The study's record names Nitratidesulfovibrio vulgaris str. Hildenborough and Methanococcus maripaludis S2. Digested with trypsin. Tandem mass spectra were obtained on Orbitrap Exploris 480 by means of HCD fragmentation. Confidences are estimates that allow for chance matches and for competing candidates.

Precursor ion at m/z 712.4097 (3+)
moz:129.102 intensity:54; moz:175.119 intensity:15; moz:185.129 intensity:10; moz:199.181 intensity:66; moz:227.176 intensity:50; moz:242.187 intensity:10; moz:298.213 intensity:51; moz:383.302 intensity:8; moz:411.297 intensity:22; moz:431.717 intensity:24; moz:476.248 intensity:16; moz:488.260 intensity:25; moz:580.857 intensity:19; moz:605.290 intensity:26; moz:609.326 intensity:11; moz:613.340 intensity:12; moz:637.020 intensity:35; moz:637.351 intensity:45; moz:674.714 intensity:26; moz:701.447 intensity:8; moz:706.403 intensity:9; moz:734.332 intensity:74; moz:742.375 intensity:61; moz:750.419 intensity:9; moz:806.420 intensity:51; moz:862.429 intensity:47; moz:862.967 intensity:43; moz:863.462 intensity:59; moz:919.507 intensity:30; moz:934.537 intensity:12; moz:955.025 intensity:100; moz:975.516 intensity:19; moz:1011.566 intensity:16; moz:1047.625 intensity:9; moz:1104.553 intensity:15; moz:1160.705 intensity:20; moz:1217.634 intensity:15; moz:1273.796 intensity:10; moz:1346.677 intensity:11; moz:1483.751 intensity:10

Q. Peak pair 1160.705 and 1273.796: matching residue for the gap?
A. The gap comes to 113.091. The residue that fits is leucine or isoleucine (L/I), residue mass 113.084.

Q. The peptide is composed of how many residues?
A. The peptide has 18 residues.

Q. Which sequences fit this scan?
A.
  LLALLKHELEIKEEATER - 0.99

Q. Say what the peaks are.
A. [(175.12, "y1"), (185.13, "LA internal"), (199.18, "a2"), (227.18, "b2"), (242.19, "LK internal"), (298.21, "b3"), (383.30, "a4"), (411.30, "b4"), (431.72, "y7++"), (476.25, "y4"), (488.26, "y8++"), (580.86, "b10++"), (605.29, "y5"), (609.33, "y10++"), (613.34, "y15+++"), (637.02, "y16+++"), (637.35, "y16+++ iso1"), (674.71, "y17+++"), (701.45, "b12++"), (706.40, "parent-H2O+++"), (734.33, "y6"), (742.38, "y12++"), (806.42, "y13++"), (862.43, "y7"), (862.97, "y14++"), (863.46, "y14++ iso1"), (919.51, "y15++"), (955.03, "y16++"), (975.52, "y8"), (1011.57, "y17++"), (1104.55, "y9"), (1160.71, "b10"), (1217.63, "y10"), (1273.80, "b11"), (1346.68, "y11"), (1483.75, "y12")]